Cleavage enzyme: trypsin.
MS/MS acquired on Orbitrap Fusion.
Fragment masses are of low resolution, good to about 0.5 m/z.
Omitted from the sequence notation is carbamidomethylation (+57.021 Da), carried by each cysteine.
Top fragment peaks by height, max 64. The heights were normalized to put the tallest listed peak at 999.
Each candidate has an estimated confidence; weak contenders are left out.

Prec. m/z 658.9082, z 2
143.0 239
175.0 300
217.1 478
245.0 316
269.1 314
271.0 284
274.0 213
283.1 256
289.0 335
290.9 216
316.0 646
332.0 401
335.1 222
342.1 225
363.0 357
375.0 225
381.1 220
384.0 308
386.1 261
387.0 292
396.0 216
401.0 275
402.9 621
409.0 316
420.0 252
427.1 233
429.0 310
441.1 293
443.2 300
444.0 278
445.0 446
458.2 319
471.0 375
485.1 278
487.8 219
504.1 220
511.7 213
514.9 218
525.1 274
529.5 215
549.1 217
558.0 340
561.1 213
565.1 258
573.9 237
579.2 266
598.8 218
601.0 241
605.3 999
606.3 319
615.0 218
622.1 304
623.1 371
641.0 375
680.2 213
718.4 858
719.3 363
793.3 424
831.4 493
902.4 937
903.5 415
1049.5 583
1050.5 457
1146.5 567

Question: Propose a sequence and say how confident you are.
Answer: AVPFAILFAIVR 99%

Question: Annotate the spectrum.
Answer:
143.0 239 [a2]
175.0 300 [y1]
217.1 478 [?]
245.0 316 [?]
269.1 314 [?]
271.0 284 [?]
274.0 213 [y2]
283.1 256 [?]
289.0 335 [?]
290.9 216 [?]
316.0 646 [?]
332.0 401 [?]
335.1 222 [?]
342.1 225 [?]
363.0 357 [?]
375.0 225 [?]
381.1 220 [?]
384.0 308 [?]
386.1 261 [?]
387.0 292 [?]
396.0 216 [?]
401.0 275 [?]
402.9 621 [?]
409.0 316 [?]
420.0 252 [?]
427.1 233 [?]
429.0 310 [?]
441.1 293 [y4-NH3]
443.2 300 [?]
444.0 278 [?]
445.0 446 [?]
458.2 319 [y4]
471.0 375 [?]
485.1 278 [?]
487.8 219 [?]
504.1 220 [?]
511.7 213 [?]
514.9 218 [?]
525.1 274 [?]
529.5 215 [?]
549.1 217 [?]
558.0 340 [?]
561.1 213 [?]
565.1 258 [?]
573.9 237 [y10^2]
579.2 266 [?]
598.8 218 [?]
601.0 241 [?]
605.3 999 [y5]
606.3 319 [y5 13C]
615.0 218 [?]
622.1 304 [?]
623.1 371 [?]
641.0 375 [?]
680.2 213 [?]
718.4 858 [y6]
719.3 363 [y6 13C]
793.3 424 [?]
831.4 493 [y7]
902.4 937 [y8]
903.5 415 [y8 13C]
1049.5 583 [y9]
1050.5 457 [y9 13C]
1146.5 567 [y10]

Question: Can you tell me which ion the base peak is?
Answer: m/z 605.3 is identified as y5, representing the last 5 residues (FAIVR), charge 1+.

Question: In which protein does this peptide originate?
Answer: Glycosyl transferase, family 2 (Tery_4954, Q10V56), residues 296 to 307.

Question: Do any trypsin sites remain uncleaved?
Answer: No, none.

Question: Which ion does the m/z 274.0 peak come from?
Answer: Assignment for m/z 274.0: y2, i.e. the last 2 residues (VR), charge 1+.